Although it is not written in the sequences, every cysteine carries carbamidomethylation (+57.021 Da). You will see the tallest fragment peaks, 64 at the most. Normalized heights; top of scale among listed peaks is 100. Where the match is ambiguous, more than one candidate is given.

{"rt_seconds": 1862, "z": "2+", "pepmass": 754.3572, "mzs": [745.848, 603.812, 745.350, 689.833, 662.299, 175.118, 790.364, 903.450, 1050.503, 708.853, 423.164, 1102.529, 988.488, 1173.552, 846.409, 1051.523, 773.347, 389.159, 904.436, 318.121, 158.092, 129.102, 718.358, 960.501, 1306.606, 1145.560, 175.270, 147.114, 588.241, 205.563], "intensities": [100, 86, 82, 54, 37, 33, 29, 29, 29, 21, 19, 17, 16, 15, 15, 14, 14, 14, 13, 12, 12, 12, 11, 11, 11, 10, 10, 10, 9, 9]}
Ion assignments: 175.12 y1 +R, 662.30 y6, 790.36 y7 +Q, 903.45 y8 +L, 1050.50 y9 +F, 603.81 y10++ +R, 689.83 y12++ +GD, 718.36 b6, 846.41 b7 +Q, 988.49 b9 +AA, 1102.53 b10 +N, 1173.55 b11 +A, 158.09 y1-NH3, 318.12 y2-NH3, 389.16 y3-NH3, 773.35 y7-NH3, 588.24 b5-NH3, 745.35 prec-H2O++, 745.85 prec-NH3++
Candidate: EGDRFLQAANACR
Conf.: very strong
Other candidates: none
Modified residues: only the fixed ones
Molecular formula: C61H98N22O21S
Monoisotopic mass: 1506.6998 Da
Error: +0.1 ppm
Matched intensity: 81%
Bonds covered: 10 of 12
Protein: arginine kinase (AK, A0A4Y5WQE3)
Observed mass: 1506.700 Da
Order not fixed by the main ion series: G2-D3

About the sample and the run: Proteins were proteolysed with trypsin. The experiment used Q Exactive HF as its mass spectrometer.